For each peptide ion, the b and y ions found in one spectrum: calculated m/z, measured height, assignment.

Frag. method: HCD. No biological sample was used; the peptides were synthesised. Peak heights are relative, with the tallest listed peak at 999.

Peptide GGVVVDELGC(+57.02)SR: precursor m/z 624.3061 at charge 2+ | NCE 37
115.050 10 b2
175.119 110 y1
214.119 999 b3
262.151 80 y2
313.187 320 b4
412.255 20 b5
422.182 70 y3
479.203 410 y4
592.287 410 y5
721.330 609 y6
836.357 999 y7
935.425 939 y8
1034.494 240 y9

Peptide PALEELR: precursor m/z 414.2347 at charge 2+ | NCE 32
169.097 410 b2
175.119 190 y1
282.181 40 b3
288.203 150 y2
411.224 10 b4
417.246 160 y3
546.288 310 y4
659.372 799 y5
730.409 999 y6

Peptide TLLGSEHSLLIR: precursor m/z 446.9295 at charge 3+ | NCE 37
175.119 380 y1
215.139 260 b2
288.203 90 y2
369.735 390 y6 2+
401.287 150 y3
434.256 30 y7 2+
477.772 80 y8 2+
506.283 280 y9 2+
514.371 240 y4
562.825 140 y10 2+
601.403 999 y5
738.462 490 y6
867.505 110 y7
954.537 90 y8
1011.558 210 y9

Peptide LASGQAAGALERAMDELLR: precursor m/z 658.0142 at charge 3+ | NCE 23
185.128 307 b2
272.160 77 b3
457.241 38 b5
528.278 38 b6
658.853 115 y11 2+
687.364 192 y12 2+
722.882 269 y13 2+
758.401 346 y14 2+
822.430 115 y15 2+
850.941 192 y16 2+
894.457 999 y17 2+
929.976 154 y18 2+

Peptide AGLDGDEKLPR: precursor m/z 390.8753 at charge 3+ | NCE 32
129.066 240 b2
175.119 240 y1
242.150 30 b3
257.179 50 y4 2+
272.172 909 y2
321.700 190 y5 2+
379.214 130 y6 2+
385.256 679 y3
407.725 709 y7 2+
465.238 999 y8 2+
513.351 509 y4
521.780 180 y9 2+
550.291 280 y10 2+
642.393 430 y5
757.420 130 y6
814.442 370 y7
929.469 539 y8

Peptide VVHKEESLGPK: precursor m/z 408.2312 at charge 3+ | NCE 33
147.113 90 y1
199.144 70 b2
244.166 270 y2
301.187 410 y3
336.203 60 b3
414.271 110 y4
444.245 100 y8 2+
501.303 180 y5
512.775 999 y9 2+
562.309 130 y10 2+
630.346 110 y6
759.388 420 y7
887.483 460 y8

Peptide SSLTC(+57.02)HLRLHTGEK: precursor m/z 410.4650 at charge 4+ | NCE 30
147.113 250 y1
175.071 220 b2
276.155 40 y2
333.177 140 y3
364.209 40 y9 3+
417.552 120 y10 3+
420.738 60 y7 2+
434.225 220 y4
451.235 290 y11 3+
477.280 150 y8 2+
488.930 170 y12 3+
517.940 60 y13 3+
545.809 440 y9 2+
571.283 70 y5
625.825 509 y10 2+
676.349 999 y11 2+
682.349 20 b12 2+
684.367 40 y6
732.891 20 y12 2+
840.469 40 y7
953.553 50 y8
1090.612 30 y9

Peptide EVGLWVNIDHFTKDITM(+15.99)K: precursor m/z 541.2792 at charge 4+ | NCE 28
147.113 30 y1
229.118 110 b2
294.148 30 y2
376.205 10 y6 2+
395.196 50 y3
399.224 10 b4
493.582 140 y12 3+
500.263 60 y8 2+
508.280 50 y4
526.605 310 y13 3+
568.792 130 y9 2+
585.303 40 b5
588.631 549 y14 3+
589.974 40 b15 3+
623.307 60 y5
626.306 220 y10 2+
645.333 140 y16 3+
682.848 190 y11 2+
739.869 999 y12 2+
751.402 10 y6
789.403 509 y13 2+
827.915 30 b14 2+
852.450 40 y7
882.443 220 y14 2+
999.518 30 y8